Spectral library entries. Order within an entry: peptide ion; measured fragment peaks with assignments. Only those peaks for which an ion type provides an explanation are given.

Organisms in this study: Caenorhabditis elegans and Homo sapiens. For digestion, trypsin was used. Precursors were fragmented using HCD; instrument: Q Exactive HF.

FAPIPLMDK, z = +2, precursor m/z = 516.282
1. 84.081 (rel. 19) [imm. K-NH3]
2. 86.097 (rel. 100) [imm. L/I]
3. 120.081 (rel. 69) [imm. F]
4. 129.102 (rel. 20) [y1-H2O]
5. 130.087 (rel. 16) [y1-NH3]
6. 147.113 (rel. 27) [y1]
7. 191.118 (rel. 24) [a2]
8. 219.113 (rel. 8) [b2]
9. 302.160 (rel. 15) [y5 2+]
10. 393.181 (rel. 11) [y3]
11. 457.209 (rel. 8) [int. PLMD]
12. 603.318 (rel. 47) [y5]
Conf.: 95%

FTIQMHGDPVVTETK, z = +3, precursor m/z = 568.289
1. 120.081 (rel. 100) [imm. F]
2. 129.102 (rel. 19) [y1-H2O]
3. 130.086 (rel. 12) [y1-NH3]
4. 147.113 (rel. 25) [y1]
5. 221.128 (rel. 25) [a2]
6. 248.161 (rel. 20) [y2]
7. 249.123 (rel. 10) [b2]
8. 310.113 (rel. 6) [int. HGD]
9. 343.199 (rel. 5) [int. TIQ]
10. 359.191 (rel. 5) [y3-H2O]
11. 478.250 (rel. 12) [y4]
12. 541.782 (rel. 7) [y10 2+]
13. 577.320 (rel. 8) [y5]
14. 769.392 (rel. 6) [y14-H2O 2+]
15. 773.440 (rel. 15) [y7]
16. 945.487 (rel. 10) [y9]
Conf.: 99%

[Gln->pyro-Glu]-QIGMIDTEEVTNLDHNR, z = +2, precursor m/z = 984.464
1. 175.119 (rel. 66) [y1]
2. 197.129 (rel. 20) [a2]
3. 201.124 (rel. 24) [int. VT]
4. 229.119 (rel. 24) [int. ID]
5. 282.145 (rel. 31) [b3]
6. 289.161 (rel. 20) [y2]
7. 413.185 (rel. 84) [b4]
8. 426.219 (rel. 100) [y3]
9. 526.270 (rel. 30) [b5]
10. 541.250 (rel. 31) [y4]
11. 869.421 (rel. 64) [y7]
12. 968.503 (rel. 25) [y8]
13. 1097.530 (rel. 36) [y9]
14. 1226.576 (rel. 29) [y10]
15. 1327.627 (rel. 21) [y11]
16. 1425.625 (rel. 21) [y12-NH3]
17. 1442.660 (rel. 49) [y12]
Conf.: 99%

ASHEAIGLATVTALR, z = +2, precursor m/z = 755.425
1. 110.072 (rel. 60) [imm. H]
2. 175.119 (rel. 33) [y1]
3. 201.124 (rel. 9) [int. TV]
4. 225.099 (rel. 11) [int. SH]
5. 239.115 (rel. 9) [int. HE-CO]
6. 267.109 (rel. 30) [int. HE]
7. 278.125 (rel. 26) [b3-H2O]
8. 296.135 (rel. 51) [b3]
9. 320.135 (rel. 11) [int. HEA-H2O]
10. 338.146 (rel. 14) [int. HEA]
11. 397.183 (rel. 14) [a4]
12. 425.178 (rel. 62) [b4]
13. 478.204 (rel. 8) [b5-H2O]
14. 496.215 (rel. 63) [b5]
15. 581.305 (rel. 12) [a6]
16. 609.303 (rel. 15) [b6]
17. 660.407 (rel. 11) [y6]
18. 666.325 (rel. 8) [b7]
19. 676.393 (rel. 17) [y13 2+]
20. 731.443 (rel. 25) [y7]
21. 844.527 (rel. 16) [y8]
22. 901.548 (rel. 100) [y9]
23. 1014.634 (rel. 48) [y10]
24. 1085.670 (rel. 66) [y11]
25. 1214.712 (rel. 42) [y12]
Conf.: 99%

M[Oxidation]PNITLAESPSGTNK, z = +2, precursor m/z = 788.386
1. 129.103 (rel. 90) [y1-H2O]
2. 130.087 (rel. 30) [y1-NH3]
3. 147.113 (rel. 77) [y1]
4. 181.097 (rel. 30) [b2-CH4SO]
5. 245.098 (rel. 66) [b2]
6. 359.139 (rel. 37) [b3]
7. 408.224 (rel. 29) [b4-CH4SO]
8. 603.311 (rel. 67) [y6]
9. 690.338 (rel. 45) [y7]
10. 756.387 (rel. 33) [prec-CH4SO 2+]
11. 890.422 (rel. 58) [y9]
12. 1003.499 (rel. 29) [y10]
13. 1104.554 (rel. 100) [y11]
Conf.: 90%

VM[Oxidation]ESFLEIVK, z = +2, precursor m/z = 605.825
1. 84.045 (rel. 12) [imm. E-H2O]
2. 84.081 (rel. 15) [imm. K-NH3]
3. 86.097 (rel. 100) [imm. L/I]
4. 102.055 (rel. 12) [imm. E]
5. 120.081 (rel. 26) [imm. F]
6. 129.103 (rel. 23) [y1-H2O]
7. 130.086 (rel. 19) [y1-NH3]
8. 147.113 (rel. 38) [y1]
9. 183.113 (rel. 16) [b2-CH4SO]
10. 246.181 (rel. 19) [y2]
11. 247.111 (rel. 19) [b2]
12. 359.268 (rel. 10) [y3]
13. 477.234 (rel. 11) [int. ESFL]
14. 488.310 (rel. 9) [y4]
15. 748.458 (rel. 8) [y6]
16. 835.498 (rel. 15) [y7]
17. 964.536 (rel. 19) [y8]
Conf.: 99%